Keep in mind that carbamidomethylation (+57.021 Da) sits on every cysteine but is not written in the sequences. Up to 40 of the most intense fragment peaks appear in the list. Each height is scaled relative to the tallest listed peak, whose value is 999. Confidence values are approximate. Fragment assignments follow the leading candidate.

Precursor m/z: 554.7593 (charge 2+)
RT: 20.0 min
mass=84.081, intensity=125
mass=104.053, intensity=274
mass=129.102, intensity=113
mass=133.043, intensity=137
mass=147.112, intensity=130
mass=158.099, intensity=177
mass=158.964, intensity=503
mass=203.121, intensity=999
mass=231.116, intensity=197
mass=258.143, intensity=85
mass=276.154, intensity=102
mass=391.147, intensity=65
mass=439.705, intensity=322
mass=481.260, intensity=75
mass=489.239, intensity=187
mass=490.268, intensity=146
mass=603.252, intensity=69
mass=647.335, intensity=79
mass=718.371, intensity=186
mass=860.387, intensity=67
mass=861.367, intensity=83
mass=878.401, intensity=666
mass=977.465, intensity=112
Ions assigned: 147.112 [y1]; 276.154 [y2]; 647.335 [y5]; 718.371 [y6]; 878.401 [y7]; 439.705 [y7^2]; 977.465 [y8]; 489.239 [y8^2]; 231.116 [b2]; 391.147 [b3]; 129.102 [y1-18]; 258.143 [y2-18]; 860.387 [y7-18]; 861.367 [y7-17]; 203.121 [a2]; 84.081 [Imm-K-17]; 104.053 [Imm-M]; 133.043 [Imm-C(cam)]
Suggested sequence: MVCANKEEK (confident, 99%)
Calculated mass: 1107.5053 Da
Precursor error: -1.1 ppm
Intensity explained: 80%
Cleavages seen: 6 of 8
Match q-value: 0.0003
Source protein: Glutathione reductase, mitochondrial (GSR, P00390)
Position in protein: 465-473
Taxon: Homo sapiens
Order not fixed by the main ion series: N5-E7

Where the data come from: The origin of the sample is Homo sapiens. Experimental condition: strain: MiaPaCa-2; material: cell lysate immunoprecipitate; treatment: glucose starvation; time: 24 h; extract: anti-GFP immunoprecipitation (GFP-Trap). The proteins were cleaved with trypsin. Mass spectrometer Q Exactive Plus, fragmentation HCD.